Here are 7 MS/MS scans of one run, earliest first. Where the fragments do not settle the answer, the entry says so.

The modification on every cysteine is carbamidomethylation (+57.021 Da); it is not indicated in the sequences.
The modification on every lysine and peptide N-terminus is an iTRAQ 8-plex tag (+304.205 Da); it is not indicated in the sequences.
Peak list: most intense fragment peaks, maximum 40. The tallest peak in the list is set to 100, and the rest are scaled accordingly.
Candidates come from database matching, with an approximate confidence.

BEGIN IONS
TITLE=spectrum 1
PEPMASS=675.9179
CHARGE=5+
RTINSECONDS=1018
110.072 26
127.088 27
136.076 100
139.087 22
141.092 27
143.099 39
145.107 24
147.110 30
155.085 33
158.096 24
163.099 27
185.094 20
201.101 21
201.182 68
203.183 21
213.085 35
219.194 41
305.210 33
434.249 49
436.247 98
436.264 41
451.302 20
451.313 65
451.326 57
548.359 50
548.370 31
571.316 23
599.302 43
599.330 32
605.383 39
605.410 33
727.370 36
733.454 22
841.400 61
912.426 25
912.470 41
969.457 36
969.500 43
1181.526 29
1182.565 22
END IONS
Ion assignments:
immonium Y: 136.076
b1: 436.247
y1: 451.313
b5: 841.400
b2: 599.302
b6: 912.470
y3: 605.383
b7: 969.457
b3: 727.370
tag ion: 305.210
y2: 548.370
b9: 1181.526
a2: 571.316
y5: 733.454
Best match: MYQGGAGPDVGGAGAAEDDYAPSGGSGAGPK (possible, 60%)
Neutral mass: 3374.553 Da

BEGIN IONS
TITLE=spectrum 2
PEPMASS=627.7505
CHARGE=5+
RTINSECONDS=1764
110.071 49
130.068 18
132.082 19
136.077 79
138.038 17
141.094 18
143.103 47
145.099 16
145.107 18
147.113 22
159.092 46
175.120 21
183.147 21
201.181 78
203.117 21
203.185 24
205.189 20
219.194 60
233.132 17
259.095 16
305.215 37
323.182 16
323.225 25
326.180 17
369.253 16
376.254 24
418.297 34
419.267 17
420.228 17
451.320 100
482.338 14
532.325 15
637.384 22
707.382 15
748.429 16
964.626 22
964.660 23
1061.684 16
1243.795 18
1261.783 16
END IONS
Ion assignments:
y1: 451.320
immonium Y: 136.077
tag ion: 305.215
b3: 964.626
b6-H2O: 1243.795
b1 2+: 369.253
b4: 1061.684
Best match: KINPVTFQLEPIDNTTTYK (possible, 60%)
Neutral mass: 3133.716 Da

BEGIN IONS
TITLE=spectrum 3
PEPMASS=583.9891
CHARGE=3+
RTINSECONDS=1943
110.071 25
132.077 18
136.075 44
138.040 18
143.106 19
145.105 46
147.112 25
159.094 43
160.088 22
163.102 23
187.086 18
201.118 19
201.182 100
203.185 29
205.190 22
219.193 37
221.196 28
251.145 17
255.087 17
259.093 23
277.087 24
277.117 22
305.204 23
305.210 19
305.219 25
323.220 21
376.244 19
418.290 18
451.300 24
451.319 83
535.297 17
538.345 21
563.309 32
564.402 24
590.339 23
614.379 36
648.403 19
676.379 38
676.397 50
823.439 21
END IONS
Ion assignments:
y1: 451.319
b5: 676.397
immonium Y: 136.075
y2: 614.379
b4: 563.309
a5: 648.403
tag ion: 305.210
Best match: SGGGIFEALYK (probable, 90%)
Bond coverage: 4 of 10 | Neutral mass: 1748.945 Da

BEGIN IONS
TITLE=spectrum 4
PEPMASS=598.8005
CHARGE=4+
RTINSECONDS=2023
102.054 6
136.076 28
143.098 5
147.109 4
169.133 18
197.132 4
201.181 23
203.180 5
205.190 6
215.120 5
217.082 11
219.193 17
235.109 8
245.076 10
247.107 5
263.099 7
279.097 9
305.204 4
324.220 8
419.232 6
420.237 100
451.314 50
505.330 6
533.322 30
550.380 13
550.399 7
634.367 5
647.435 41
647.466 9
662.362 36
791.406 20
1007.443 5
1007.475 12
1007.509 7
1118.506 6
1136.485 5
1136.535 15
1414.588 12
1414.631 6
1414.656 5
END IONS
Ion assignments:
b1: 420.237
y1: 451.314
y3: 647.435
b3: 662.362
b2: 533.322
immonium Y: 136.076
b4: 791.406
b7: 1136.535
y2: 550.380
b6: 1007.475
int TD: 217.082
int DE: 245.076
int YD: 279.097
y3 2+: 324.220
int DF-CO: 235.109
int DF: 263.099
immonium E: 102.054
a2: 505.330
b9: 1414.631
b7-H2O: 1118.506
a3: 634.367
Best match: DIEETDEYDFAIPVK (confident, 99%)
Bond coverage: 10 of 14 | Neutral mass: 2391.173 Da

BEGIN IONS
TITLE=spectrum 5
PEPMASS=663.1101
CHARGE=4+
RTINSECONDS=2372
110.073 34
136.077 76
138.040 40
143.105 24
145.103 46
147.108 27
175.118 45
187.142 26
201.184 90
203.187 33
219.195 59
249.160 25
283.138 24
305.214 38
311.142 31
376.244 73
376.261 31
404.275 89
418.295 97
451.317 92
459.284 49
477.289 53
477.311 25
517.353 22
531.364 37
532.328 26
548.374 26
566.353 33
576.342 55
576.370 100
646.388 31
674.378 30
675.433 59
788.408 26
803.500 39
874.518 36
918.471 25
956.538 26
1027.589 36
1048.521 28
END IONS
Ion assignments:
b3: 576.370
y1: 451.317
immonium Y: 136.077
b1: 376.244
b4: 675.433
b2: 477.289
b2-H2O: 459.284
b5: 803.500
tag ion: 305.214
b6: 874.518
y2: 566.353
a3: 548.374
Best match: ATVVQASTIFYDTPATLDK (probable, 90%)
Bond coverage: 8 of 18 | Neutral mass: 2648.411 Da

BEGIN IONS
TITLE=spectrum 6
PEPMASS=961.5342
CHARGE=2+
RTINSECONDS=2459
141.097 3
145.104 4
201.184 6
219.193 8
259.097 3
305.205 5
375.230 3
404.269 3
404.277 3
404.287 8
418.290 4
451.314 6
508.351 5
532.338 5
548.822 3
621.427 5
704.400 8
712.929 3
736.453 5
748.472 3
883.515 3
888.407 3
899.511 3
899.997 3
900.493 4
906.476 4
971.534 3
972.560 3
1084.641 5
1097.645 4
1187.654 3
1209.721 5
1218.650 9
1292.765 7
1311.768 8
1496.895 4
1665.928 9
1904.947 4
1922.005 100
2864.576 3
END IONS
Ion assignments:
y11: 1218.650
b4: 704.400
b2: 532.338
y8: 906.476
y3: 375.230
b1: 404.277
Best match: VQGDQLATGIMESLR (probable, 90%)
Bond coverage: 5 of 14 | Neutral mass: 1921.054 Da

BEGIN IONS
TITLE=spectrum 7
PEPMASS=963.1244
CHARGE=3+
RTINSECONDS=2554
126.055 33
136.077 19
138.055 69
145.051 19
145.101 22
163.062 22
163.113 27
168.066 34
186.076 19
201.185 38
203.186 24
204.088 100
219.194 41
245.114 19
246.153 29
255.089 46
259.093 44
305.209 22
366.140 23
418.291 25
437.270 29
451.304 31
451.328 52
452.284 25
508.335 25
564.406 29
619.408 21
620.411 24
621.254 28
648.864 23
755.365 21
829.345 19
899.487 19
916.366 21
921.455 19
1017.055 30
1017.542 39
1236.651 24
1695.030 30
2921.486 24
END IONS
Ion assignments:
y2: 246.153
b1: 452.284
y8: 916.366
y7: 829.345
b6-H2O: 921.455
Best match: FVEDGSLDDNVESFLSHDDTDAR (possible, 60%)
Neutral mass: 2886.351 Da

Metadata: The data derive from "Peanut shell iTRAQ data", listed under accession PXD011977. Organism(s): Arachis hypogaea. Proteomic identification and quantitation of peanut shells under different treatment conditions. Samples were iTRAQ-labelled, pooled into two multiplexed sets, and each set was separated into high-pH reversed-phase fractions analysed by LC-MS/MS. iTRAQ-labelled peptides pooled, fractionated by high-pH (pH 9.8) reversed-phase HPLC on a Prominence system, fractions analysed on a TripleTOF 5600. Conditions of this sample: run type: fraction series; material: shell; extract: high-pH reversed-phase peptide fraction; itraq channels: mixed treatment conditions. Digested with trypsin. Spectra from TripleTOF 5600.